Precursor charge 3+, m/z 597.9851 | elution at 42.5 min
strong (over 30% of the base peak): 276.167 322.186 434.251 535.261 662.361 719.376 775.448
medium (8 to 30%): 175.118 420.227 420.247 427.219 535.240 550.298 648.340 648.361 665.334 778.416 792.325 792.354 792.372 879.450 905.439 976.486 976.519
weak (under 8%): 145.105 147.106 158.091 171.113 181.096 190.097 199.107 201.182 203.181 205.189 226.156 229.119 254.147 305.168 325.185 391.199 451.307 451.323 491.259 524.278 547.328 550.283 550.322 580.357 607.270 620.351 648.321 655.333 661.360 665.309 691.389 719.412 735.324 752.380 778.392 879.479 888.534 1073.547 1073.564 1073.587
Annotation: {"y1": 175.118, "y2": 322.186, "y4": 550.298, "y5": 665.334, "y6": 778.416, "y7": 879.450, "y8": 976.519, "y9": 1073.564, "b1": 420.247, "b2": 535.261, "b3": 648.340, "b4": 719.376, "y1-NH3": 158.091, "a3": 620.351, "a4": 691.389, "PT-CO internal": 171.113, "PT-H2O internal": 181.096, "PT internal": 199.107, "DL internal": 229.119, "PTLD internal": 427.219}
Proposed sequence: [iTRAQ8plex]-DDLAPPTLDLDFR, 99%
Modifications: an iTRAQ 8-plex tag on the N-terminus | Cleavages seen: 11 of 12 | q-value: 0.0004 | From protein: Titin (TTN, A0ABI8A553) | Protein positions: 18956-18968 | Species: Felis catus | Observed mass: 1790.933 Da | Order not shown by the fragments: L10-D11

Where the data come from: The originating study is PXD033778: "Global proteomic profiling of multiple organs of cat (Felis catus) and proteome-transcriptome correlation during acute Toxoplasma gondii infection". The analysed material came from Felis catus. The sample: time: 7 days post-infection. Cleavage enzyme: trypsin. Tandem mass spectra were obtained on TripleTOF 5600.